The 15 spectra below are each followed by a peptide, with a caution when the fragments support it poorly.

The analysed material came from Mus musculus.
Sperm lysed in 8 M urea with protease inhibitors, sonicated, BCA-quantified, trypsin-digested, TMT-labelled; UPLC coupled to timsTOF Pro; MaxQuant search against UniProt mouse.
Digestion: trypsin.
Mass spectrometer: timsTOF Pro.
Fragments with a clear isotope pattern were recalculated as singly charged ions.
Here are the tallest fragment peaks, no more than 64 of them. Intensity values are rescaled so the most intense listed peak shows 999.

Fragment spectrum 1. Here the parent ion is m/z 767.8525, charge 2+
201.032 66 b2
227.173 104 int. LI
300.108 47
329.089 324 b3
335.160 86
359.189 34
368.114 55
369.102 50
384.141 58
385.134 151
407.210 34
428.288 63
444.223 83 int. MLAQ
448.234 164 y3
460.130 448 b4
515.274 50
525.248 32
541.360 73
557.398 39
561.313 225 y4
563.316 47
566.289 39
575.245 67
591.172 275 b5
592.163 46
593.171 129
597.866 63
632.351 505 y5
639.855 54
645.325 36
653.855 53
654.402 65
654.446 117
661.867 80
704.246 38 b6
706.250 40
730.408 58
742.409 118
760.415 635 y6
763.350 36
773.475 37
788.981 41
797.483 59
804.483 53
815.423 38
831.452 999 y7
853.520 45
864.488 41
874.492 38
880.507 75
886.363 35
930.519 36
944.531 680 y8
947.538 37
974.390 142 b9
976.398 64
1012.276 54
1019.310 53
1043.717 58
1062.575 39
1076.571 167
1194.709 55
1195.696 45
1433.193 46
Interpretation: C[+39.9949]GQMMLAQALIC[+57.0215]R - 75%; alternatively other - 25%

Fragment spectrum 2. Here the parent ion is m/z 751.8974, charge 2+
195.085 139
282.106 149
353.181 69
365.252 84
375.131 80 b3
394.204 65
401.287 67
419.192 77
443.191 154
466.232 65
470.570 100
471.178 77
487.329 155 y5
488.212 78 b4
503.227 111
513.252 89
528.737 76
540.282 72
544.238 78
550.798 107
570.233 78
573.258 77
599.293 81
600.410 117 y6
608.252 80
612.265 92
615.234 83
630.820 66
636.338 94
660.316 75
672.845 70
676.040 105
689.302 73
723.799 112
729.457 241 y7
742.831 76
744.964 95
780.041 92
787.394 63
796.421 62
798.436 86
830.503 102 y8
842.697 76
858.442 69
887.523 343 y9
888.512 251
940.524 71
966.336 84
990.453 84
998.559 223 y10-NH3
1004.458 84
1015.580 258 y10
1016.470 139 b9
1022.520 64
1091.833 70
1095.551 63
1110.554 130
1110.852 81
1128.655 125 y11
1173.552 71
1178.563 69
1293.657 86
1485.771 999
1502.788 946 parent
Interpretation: QN[+0.9840]MLQGTEIGVLAK - 70%; alternatively Q[+0.9840]NMLQGTEIGVLAK - 30%
Same sequence; the site is what is uncertain.
Protein: GTP:AMP phosphotransferase AK3, mitochondrial (Ak3, Q9WTP7)

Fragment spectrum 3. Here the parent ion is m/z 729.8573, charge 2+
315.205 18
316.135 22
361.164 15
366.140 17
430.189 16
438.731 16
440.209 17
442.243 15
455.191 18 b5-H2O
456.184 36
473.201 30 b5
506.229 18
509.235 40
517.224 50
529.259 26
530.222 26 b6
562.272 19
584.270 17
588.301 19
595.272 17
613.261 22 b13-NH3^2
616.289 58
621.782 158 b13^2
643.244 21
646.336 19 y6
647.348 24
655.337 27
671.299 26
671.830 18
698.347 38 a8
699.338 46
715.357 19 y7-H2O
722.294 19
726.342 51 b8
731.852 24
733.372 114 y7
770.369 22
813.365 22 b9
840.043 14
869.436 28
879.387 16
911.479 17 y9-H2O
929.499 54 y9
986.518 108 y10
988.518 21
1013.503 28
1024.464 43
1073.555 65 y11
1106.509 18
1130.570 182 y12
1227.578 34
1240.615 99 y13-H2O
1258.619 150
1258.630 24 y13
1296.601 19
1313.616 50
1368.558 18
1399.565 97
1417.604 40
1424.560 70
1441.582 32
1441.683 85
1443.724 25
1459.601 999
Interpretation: AEQGSGPVSGEKDVV - 99%
Monoisotopic mass: 1457.6998 Da
Protein: Collagen alpha-3(VI) chain (Col6a3, E9PWQ3)
Stretches of unproven order: A1-E2, P7-V8, G10-D13

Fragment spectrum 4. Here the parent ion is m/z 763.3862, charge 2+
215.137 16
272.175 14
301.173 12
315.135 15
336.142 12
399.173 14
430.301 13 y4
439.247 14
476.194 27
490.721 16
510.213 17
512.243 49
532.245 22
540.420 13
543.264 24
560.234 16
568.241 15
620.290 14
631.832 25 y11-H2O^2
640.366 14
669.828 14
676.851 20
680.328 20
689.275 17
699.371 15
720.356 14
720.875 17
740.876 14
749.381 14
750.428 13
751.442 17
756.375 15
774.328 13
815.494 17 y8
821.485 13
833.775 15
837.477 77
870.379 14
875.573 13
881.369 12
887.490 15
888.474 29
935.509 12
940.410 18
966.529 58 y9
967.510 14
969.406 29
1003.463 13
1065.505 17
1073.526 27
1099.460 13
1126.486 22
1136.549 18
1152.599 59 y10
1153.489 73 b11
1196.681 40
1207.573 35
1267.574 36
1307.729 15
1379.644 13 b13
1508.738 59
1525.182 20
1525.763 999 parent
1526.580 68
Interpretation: SSAQWESAVQGLLK plus a sodium ion in place of a proton (+21.982 Da), site not determined - 40%; alternatively other - 60%

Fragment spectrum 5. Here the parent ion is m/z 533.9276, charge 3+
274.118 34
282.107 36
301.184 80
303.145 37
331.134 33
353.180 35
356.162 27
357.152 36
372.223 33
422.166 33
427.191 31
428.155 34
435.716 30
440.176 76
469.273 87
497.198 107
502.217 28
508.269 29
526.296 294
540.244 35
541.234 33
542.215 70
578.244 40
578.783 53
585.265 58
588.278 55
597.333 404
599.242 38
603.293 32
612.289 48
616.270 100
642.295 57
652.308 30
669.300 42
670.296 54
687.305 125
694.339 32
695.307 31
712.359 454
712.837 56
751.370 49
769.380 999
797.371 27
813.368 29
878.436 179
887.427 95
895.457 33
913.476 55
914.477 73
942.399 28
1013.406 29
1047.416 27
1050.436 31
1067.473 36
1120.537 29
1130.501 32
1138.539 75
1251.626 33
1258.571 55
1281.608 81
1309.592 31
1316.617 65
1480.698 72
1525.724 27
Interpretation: no reliable match

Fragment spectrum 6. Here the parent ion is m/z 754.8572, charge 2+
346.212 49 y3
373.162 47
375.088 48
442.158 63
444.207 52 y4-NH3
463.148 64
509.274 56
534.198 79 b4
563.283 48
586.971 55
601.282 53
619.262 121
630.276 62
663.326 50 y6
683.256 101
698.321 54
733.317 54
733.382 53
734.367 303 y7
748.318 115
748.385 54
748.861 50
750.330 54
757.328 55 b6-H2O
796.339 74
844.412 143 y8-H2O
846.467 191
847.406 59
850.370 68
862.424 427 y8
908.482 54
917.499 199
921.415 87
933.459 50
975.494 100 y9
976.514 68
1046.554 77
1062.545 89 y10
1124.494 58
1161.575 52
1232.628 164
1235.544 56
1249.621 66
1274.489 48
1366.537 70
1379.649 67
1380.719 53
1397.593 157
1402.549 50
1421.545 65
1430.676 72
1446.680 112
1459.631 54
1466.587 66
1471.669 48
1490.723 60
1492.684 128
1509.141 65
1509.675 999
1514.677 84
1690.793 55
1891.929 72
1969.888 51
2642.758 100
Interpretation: MEWSIQATTN[+0.9840]AQK - 85%; alternatively MEWSIQATTNAQ[+0.9840]K - 10%
Same sequence; the site is what is uncertain.
Monoisotopic mass: 1507.6977 Da
Protein: Cysteine-rich secretory protein 2 (Crisp2, P16563)
Stretches of unproven order: M1-W3, T8-N10, A11-K13

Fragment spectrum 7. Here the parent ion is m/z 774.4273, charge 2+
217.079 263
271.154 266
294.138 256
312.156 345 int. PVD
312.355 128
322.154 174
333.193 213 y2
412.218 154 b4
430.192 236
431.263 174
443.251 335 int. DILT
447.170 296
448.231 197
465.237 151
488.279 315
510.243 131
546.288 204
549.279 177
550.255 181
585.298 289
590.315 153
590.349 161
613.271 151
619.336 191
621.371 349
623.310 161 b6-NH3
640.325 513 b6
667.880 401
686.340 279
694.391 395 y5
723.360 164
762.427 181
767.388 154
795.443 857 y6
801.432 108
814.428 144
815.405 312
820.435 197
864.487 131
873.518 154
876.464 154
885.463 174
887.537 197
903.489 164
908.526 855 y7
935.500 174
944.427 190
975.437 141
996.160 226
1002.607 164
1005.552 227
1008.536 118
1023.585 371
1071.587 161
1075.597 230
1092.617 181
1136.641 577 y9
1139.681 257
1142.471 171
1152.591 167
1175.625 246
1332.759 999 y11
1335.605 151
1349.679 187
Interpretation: TNPVDILTYVVWK - 99%
Monoisotopic mass: 1546.8395 Da
Protein: L-lactate dehydrogenase C chain (Ldhc, P00342)
Stretches of unproven order: T1-N2, P3-V4, D5-I6, Y9-V11, W12-K13

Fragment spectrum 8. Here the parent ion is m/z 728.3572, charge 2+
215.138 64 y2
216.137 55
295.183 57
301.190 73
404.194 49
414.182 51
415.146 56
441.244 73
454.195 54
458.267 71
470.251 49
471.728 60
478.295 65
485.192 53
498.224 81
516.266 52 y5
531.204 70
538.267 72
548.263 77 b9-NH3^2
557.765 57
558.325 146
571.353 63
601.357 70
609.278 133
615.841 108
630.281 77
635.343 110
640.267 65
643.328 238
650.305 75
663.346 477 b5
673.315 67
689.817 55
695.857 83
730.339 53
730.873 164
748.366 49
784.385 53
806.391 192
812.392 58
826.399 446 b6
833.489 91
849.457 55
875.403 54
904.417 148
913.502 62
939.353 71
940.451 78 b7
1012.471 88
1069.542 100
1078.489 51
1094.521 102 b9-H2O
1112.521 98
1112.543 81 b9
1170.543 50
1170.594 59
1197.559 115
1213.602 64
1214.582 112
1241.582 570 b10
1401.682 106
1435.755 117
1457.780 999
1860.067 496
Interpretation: RLETYYNATEPV - 70%; alternatively other - 30%

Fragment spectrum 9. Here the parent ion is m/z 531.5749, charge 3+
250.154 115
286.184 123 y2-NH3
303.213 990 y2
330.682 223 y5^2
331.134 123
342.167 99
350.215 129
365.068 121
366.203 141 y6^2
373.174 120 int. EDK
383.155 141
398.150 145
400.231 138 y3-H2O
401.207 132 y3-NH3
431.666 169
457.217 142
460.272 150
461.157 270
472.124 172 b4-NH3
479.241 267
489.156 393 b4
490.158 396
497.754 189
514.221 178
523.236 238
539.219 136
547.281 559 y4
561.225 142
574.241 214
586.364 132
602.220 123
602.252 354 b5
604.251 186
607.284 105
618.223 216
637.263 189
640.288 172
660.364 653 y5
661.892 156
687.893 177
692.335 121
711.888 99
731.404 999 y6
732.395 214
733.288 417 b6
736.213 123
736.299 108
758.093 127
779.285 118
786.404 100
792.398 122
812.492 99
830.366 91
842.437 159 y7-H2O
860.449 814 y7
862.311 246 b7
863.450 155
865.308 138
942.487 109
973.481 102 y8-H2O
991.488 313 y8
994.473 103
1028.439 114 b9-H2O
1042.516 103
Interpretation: QMS[-18.0106]C[+57.0215]LMEALEDKR - 85%; alternatively other - 15%
Monoisotopic mass: 1591.7157 Da
Protein: Golgi apparatus protein 1 (Glg1, Q61543)
Stretches of unproven order: Q1-C4, E10-D11, K12-R13

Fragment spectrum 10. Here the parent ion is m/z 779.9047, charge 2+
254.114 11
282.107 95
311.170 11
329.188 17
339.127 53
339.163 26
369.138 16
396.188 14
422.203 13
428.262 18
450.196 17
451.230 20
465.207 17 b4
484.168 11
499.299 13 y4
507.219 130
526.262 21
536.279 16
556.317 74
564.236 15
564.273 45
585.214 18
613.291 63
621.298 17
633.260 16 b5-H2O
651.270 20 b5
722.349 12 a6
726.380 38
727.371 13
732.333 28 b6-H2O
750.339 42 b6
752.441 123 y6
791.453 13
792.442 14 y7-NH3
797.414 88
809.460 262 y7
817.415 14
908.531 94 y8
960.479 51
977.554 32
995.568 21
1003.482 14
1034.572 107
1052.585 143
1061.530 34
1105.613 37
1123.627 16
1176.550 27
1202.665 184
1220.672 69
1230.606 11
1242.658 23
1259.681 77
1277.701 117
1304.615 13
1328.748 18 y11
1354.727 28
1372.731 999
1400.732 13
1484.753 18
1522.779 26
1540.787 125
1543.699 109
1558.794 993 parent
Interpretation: Q[+0.9840]TFSWVGRPLPNR - 40%; alternatively other - 60%

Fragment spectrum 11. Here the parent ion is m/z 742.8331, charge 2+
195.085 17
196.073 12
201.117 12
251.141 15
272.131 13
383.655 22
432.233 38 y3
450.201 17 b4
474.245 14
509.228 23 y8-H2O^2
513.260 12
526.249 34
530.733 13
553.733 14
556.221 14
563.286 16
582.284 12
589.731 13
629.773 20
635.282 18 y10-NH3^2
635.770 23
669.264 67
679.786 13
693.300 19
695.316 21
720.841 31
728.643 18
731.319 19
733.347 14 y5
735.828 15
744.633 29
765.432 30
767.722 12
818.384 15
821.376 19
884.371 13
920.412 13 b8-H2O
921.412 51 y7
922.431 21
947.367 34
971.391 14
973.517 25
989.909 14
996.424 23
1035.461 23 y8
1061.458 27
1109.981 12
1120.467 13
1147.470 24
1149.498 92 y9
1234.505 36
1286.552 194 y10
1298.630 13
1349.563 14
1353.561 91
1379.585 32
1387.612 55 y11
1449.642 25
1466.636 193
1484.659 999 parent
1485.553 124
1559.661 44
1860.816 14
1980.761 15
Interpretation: PTHNNTSWDWAR - 99%
Monoisotopic mass: 1483.6593 Da
Protein: Alpha-mannosidase 2C1 (Man2c1, Q91W89)
Stretches of unproven order: T6-S7, W8-D9, W10-R12

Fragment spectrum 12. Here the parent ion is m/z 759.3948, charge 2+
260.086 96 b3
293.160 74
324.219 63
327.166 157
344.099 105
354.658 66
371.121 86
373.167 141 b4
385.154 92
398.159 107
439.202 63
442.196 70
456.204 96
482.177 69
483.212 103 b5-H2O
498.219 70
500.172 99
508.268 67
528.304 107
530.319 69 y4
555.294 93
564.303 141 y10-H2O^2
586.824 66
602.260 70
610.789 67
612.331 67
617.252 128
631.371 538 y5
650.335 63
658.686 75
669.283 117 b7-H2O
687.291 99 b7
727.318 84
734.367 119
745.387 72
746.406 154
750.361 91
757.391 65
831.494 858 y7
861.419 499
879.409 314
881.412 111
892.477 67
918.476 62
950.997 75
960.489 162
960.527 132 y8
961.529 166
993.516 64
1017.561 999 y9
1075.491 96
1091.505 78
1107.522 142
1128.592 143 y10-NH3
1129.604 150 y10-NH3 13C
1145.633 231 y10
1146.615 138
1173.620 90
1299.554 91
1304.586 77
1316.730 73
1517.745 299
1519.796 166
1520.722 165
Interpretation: SDGLQGESITLLER - 90%
Monoisotopic mass: 1516.7733 Da
Protein: Collagen alpha-5(VI) chain (Col6a5, A6H584)
Stretches of unproven order: S1-G3, S8-I9, L11-R14

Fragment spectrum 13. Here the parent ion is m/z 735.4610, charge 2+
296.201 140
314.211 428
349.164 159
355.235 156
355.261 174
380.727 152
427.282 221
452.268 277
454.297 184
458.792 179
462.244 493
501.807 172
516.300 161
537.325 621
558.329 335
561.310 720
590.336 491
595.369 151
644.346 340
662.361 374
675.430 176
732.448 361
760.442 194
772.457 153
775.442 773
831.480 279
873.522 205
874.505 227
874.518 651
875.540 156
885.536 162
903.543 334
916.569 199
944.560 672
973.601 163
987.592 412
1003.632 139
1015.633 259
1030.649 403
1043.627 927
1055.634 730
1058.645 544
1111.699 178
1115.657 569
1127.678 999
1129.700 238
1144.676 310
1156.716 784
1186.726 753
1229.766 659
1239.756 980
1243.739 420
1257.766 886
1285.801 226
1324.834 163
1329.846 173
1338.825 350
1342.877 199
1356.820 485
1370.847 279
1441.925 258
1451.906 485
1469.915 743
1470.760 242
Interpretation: no confident match

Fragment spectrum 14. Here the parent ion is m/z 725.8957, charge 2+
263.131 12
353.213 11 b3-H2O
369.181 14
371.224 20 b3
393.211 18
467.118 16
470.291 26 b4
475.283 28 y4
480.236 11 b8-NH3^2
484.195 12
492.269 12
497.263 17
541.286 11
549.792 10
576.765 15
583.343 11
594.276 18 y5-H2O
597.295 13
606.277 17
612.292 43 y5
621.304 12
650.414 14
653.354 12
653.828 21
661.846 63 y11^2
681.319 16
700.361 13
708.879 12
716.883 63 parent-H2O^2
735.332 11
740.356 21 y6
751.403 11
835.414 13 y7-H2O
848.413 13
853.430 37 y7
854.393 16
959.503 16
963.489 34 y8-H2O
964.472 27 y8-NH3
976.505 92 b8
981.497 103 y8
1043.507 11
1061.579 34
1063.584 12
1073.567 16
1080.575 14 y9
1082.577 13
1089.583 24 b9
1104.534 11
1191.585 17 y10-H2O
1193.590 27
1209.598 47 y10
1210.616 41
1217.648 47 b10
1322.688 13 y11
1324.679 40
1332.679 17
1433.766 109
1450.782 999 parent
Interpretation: KLEVQLQDLQSK and a sodium ion in place of a proton (+21.982 Da), position not fixed by the fragments - 90%
Protein: Myosin-11 (Myh11, O08638)

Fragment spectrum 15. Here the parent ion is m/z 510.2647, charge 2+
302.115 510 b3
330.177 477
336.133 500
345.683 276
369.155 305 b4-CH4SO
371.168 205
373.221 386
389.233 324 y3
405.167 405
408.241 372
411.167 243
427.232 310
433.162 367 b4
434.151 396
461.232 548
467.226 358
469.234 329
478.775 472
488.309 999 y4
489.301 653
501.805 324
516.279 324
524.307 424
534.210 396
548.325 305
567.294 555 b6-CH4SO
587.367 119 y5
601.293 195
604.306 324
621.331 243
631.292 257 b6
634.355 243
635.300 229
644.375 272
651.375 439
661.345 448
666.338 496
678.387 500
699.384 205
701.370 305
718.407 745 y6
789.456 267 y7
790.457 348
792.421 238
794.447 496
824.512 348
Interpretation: [+26.0157]-M[+15.9949]GAMVVELK - 90%
Monoisotopic mass: 1018.5191 Da
Protein: Epididymal-specific lipocalin-5 (Lcn5, A2AJB7)
Stretches of unproven order: M1-G2, E7-K9